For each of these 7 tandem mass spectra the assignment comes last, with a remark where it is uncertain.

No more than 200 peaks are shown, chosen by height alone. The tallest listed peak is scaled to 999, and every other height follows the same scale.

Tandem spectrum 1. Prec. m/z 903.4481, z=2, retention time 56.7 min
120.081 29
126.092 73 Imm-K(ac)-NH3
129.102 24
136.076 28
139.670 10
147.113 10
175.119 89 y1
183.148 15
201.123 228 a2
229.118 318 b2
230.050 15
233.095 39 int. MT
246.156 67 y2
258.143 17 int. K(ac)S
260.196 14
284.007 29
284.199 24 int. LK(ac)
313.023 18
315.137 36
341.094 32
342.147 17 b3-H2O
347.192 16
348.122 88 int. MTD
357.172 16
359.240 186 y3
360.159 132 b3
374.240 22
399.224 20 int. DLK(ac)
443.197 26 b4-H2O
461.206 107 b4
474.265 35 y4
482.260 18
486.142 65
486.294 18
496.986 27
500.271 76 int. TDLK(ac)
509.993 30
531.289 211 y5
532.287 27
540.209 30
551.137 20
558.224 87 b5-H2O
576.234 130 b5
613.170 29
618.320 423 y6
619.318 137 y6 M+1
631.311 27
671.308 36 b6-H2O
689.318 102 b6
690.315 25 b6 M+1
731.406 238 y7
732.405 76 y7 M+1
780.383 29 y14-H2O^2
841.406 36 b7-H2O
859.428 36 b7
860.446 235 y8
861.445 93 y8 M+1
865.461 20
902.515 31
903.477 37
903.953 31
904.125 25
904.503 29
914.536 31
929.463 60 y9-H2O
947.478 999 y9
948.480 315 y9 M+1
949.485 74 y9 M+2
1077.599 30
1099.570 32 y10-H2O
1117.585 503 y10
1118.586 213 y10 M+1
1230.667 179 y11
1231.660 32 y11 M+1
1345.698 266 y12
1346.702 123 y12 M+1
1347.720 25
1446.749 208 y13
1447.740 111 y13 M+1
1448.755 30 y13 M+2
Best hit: DLMTDLK(ac)SEISGDLAR - confident, 99%
PTMs: acetylation on K7; Precursor error: -3.3 ppm; Protein's organism: Homo sapiens

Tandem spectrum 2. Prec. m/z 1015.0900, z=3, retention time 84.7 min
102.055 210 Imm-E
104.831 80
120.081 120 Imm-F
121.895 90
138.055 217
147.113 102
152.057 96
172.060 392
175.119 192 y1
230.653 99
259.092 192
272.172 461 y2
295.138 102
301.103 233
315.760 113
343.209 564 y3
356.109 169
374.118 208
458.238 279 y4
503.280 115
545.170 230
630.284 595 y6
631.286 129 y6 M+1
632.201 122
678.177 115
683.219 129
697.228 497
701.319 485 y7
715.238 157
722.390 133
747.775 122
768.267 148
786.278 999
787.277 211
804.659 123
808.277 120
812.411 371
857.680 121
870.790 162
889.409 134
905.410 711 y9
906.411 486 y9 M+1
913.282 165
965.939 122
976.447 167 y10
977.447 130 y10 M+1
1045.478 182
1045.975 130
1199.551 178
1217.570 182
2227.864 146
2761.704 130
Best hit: (carb)-C(cam)EEETTALVC(cam)DNGSGLC(cam)KAGFAGDDAPR - probable, 90%
PTMs: carbamylation on the N-terminus, carbamidomethylation on C1, carbamidomethylation on C10 and carbamidomethylation on C17; Precursor error: -8.9 ppm; Protein's organism: Homo sapiens

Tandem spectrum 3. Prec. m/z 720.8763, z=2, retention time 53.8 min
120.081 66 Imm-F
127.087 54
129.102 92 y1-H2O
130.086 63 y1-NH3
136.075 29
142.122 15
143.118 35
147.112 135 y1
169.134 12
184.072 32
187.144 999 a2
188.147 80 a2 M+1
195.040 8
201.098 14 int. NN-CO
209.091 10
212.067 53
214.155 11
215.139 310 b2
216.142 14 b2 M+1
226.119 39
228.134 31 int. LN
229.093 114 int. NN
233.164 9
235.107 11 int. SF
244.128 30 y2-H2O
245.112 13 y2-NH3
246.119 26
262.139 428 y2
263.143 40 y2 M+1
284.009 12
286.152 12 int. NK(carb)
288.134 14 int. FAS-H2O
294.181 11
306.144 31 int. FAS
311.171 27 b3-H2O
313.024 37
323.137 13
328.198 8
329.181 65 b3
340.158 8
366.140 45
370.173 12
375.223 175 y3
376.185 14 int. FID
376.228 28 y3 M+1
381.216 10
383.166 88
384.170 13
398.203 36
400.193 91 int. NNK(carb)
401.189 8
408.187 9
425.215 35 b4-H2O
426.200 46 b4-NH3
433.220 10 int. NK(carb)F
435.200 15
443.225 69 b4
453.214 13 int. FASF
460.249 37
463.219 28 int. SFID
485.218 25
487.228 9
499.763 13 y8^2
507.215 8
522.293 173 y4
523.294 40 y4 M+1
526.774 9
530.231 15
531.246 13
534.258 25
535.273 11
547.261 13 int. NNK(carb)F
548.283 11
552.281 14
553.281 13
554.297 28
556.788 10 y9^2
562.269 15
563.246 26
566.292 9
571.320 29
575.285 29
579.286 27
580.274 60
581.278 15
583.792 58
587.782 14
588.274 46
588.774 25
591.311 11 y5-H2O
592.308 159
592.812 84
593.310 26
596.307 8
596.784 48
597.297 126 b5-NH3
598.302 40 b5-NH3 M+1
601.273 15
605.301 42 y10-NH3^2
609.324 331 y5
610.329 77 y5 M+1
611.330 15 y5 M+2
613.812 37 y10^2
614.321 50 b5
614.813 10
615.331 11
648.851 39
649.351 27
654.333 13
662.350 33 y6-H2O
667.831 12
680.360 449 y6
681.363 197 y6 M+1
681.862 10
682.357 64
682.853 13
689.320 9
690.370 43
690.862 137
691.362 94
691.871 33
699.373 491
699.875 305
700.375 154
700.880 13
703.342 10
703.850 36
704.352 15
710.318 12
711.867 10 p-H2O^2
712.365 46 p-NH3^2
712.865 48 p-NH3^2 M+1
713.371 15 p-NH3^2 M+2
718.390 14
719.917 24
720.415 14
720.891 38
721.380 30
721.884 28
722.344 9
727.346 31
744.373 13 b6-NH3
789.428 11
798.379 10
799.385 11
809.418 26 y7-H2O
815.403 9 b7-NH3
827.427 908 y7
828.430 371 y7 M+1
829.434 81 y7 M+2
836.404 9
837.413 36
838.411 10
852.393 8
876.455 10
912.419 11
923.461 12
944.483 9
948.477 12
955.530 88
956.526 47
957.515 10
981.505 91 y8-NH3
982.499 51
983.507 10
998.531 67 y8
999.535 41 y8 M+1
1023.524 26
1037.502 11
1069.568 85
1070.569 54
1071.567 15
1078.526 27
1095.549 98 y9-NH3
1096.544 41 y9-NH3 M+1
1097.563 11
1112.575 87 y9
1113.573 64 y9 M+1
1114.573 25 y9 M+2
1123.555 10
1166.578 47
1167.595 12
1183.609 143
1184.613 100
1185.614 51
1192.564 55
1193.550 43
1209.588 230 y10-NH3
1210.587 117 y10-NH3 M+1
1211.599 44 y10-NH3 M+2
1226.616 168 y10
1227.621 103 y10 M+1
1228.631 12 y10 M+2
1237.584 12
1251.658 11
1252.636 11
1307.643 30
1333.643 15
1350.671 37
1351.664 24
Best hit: TLNNK(carb)FASFIDK - confident, 99%
PTMs: carbamylation on K5; Precursor error: -2.0 ppm

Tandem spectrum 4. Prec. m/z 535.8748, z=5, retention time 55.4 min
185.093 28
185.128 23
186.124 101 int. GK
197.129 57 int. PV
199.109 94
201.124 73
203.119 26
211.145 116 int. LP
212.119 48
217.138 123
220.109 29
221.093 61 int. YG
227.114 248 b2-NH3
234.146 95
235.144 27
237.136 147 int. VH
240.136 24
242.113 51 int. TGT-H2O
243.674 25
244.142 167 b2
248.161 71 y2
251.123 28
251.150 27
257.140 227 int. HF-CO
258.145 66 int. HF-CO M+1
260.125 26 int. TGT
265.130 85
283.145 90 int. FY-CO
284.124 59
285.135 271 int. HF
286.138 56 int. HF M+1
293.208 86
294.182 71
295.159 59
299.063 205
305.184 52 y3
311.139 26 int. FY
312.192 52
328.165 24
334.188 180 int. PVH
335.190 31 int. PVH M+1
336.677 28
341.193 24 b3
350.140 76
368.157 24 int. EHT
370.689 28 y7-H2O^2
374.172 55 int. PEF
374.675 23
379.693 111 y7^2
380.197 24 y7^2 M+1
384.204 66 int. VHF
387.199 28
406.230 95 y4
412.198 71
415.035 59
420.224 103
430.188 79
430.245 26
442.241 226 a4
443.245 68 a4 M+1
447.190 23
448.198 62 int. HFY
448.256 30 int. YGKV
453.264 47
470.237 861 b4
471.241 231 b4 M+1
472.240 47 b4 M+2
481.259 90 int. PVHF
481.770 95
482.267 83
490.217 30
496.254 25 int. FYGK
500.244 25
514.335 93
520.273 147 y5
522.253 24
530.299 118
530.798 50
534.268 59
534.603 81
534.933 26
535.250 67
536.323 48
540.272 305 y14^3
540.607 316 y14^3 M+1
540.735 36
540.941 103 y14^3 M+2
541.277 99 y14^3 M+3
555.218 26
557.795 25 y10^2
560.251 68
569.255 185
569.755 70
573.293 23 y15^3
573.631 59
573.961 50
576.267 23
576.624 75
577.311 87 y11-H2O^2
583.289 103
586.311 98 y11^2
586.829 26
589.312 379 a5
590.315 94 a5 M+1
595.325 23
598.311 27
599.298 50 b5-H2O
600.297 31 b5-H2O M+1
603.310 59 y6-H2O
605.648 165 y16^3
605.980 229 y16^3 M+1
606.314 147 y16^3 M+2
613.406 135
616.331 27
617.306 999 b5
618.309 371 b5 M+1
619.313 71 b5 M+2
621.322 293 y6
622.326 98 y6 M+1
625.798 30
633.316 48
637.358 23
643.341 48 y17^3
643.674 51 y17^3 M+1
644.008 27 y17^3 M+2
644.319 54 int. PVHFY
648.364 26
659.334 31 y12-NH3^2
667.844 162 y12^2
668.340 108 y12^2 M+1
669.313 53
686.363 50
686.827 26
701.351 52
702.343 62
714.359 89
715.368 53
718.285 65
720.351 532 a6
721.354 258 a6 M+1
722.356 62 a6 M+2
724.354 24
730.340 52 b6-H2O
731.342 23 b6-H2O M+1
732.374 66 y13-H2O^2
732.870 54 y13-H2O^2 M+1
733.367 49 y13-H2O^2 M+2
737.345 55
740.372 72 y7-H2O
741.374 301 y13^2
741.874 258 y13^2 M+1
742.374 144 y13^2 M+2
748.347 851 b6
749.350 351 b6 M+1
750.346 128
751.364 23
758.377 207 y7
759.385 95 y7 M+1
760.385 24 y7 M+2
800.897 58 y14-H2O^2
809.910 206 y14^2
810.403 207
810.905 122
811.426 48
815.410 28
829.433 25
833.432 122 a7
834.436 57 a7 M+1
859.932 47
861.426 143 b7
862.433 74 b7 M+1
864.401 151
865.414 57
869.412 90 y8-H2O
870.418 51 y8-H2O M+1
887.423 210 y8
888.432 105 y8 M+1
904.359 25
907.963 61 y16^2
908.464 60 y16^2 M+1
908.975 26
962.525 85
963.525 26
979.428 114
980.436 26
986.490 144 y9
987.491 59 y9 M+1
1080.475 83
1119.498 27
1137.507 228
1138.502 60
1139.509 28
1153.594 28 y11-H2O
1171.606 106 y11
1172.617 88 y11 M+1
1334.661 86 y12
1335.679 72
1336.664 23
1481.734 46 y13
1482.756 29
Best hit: SRPEFMLPVHFYGKVEHTNTGTK - confident, 99%
PTMs: none; Precursor error: +1.9 ppm; Protein's organism: Homo sapiens

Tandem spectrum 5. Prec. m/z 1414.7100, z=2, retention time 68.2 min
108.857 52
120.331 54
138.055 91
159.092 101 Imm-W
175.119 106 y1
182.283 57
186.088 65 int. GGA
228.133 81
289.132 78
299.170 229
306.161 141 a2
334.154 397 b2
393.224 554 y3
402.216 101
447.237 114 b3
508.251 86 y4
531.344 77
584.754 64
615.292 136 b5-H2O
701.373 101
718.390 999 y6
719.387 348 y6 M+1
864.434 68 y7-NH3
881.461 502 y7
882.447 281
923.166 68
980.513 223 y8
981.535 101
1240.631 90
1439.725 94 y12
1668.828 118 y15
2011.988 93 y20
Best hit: WFLAN(deam)LASGGAAGATSLC(cam)VVYPLDFAR - possible, 60%; else WFLANLASGGAAGATSLC(cam)VVYPLDFAR as its M+1 isotope - unlikely, 30%
Deamidation and a 13C precursor both add about 1 Da.
Protein's organism: Homo sapiens

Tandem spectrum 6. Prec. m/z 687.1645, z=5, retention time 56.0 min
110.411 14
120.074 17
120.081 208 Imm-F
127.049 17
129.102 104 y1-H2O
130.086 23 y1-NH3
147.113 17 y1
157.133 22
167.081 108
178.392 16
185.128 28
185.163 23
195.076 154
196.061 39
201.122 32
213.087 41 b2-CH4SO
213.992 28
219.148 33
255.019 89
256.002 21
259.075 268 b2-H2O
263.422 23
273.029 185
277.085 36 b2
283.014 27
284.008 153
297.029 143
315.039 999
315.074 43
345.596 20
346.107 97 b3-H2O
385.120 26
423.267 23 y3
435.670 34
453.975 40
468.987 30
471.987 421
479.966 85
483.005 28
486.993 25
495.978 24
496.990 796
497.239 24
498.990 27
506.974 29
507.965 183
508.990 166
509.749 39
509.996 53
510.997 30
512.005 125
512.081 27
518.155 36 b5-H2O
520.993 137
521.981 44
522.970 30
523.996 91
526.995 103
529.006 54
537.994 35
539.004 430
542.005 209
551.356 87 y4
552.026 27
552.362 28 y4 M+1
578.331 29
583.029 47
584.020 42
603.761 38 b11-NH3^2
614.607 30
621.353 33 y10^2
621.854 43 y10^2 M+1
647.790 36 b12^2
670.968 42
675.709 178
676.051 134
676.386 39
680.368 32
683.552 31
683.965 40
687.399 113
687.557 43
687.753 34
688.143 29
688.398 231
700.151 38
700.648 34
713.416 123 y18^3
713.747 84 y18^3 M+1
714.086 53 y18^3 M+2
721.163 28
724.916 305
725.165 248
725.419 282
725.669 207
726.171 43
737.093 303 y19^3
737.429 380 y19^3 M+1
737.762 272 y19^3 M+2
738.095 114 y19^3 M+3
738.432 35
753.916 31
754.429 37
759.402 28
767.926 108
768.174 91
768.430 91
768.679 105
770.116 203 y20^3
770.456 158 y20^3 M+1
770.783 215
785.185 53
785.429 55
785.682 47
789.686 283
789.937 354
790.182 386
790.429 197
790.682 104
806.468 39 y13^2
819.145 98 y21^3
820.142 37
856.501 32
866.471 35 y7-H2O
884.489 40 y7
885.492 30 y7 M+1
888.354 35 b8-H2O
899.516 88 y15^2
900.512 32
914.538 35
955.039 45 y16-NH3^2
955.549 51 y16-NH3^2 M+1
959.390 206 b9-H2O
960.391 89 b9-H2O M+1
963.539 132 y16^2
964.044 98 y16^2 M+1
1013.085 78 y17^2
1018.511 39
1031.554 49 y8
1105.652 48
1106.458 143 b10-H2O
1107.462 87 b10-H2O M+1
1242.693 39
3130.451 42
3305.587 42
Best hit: EM(ox)SGDVRDAFVAIVQSVKNKPLFFADKLYK - probable, 90%
PTMs: oxidation on M2; Precursor error: -2.8 ppm; Protein's organism: Homo sapiens

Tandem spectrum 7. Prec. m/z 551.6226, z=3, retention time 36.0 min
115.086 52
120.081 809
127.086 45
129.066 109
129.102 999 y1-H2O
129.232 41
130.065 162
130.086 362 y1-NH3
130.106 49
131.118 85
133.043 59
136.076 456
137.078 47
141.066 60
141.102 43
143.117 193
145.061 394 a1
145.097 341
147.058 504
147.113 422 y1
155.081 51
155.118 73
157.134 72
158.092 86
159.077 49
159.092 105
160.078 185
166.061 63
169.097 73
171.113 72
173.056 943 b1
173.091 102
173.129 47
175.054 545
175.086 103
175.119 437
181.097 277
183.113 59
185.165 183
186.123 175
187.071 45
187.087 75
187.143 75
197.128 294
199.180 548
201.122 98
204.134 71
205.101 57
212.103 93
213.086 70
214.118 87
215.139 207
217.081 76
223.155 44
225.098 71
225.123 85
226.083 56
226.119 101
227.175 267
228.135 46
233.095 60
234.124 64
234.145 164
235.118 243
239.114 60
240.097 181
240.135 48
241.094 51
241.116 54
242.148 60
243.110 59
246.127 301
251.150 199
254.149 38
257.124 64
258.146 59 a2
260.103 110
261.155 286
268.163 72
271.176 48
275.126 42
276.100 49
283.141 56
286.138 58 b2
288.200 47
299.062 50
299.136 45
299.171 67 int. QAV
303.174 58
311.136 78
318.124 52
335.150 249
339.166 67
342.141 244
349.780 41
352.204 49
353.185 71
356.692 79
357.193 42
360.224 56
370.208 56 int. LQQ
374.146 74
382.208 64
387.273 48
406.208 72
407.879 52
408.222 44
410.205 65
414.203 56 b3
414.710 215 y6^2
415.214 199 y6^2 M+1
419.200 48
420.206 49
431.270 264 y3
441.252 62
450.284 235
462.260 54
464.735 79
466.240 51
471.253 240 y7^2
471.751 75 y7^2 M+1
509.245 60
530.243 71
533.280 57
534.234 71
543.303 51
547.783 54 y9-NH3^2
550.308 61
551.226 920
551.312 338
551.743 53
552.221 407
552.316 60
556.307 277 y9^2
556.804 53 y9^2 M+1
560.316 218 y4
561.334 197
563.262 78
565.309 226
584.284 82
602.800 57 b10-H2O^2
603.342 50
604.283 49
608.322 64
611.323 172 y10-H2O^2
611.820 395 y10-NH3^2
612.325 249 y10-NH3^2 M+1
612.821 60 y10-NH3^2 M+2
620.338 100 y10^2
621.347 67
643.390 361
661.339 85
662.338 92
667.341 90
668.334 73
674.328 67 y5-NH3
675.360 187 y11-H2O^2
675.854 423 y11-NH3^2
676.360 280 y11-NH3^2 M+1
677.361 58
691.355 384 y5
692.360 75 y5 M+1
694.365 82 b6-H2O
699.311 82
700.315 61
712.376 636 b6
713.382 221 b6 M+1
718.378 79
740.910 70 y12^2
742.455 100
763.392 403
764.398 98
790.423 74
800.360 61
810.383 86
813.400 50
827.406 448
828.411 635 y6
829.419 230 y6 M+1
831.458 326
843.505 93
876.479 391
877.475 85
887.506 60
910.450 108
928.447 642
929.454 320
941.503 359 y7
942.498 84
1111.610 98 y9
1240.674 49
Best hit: (carb)-ELQQAVLHMEQRK - confident, 99%
PTMs: carbamylation on the N-terminus; Precursor error: -0.3 ppm; Protein's organism: Homo sapiens

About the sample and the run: The material is from Homo sapiens. Cleaved with trypsin. Ions fragmented via HCD.